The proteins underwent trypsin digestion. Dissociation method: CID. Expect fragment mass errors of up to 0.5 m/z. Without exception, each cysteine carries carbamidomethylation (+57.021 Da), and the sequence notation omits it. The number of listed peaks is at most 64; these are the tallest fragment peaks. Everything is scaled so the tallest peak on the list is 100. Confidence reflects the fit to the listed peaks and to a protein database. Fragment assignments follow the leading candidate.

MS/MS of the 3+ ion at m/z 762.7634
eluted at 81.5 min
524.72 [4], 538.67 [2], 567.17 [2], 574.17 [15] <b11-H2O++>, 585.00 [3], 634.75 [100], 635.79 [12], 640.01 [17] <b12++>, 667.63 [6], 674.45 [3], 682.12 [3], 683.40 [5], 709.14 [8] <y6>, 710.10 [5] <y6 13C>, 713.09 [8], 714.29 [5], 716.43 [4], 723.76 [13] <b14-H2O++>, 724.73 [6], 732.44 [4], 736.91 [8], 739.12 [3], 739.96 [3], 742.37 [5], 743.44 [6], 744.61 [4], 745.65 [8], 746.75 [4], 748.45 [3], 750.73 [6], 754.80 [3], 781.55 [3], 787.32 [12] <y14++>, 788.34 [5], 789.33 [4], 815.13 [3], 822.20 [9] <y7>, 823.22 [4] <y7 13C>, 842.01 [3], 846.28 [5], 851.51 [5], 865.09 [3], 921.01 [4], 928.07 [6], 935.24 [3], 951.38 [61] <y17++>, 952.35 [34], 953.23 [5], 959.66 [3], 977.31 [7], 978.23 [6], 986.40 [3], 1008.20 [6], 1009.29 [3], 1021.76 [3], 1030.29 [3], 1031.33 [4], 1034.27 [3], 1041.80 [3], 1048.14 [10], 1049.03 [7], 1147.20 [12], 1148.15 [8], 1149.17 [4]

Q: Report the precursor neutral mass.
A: Evaluating 3 × (m/z − 1.00728) gives 2285.268 Da.

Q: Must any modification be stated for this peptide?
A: Modifications to report: none.

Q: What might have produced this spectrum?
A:
  IIASSIQPLQNLSVLNYVEGK - almost certain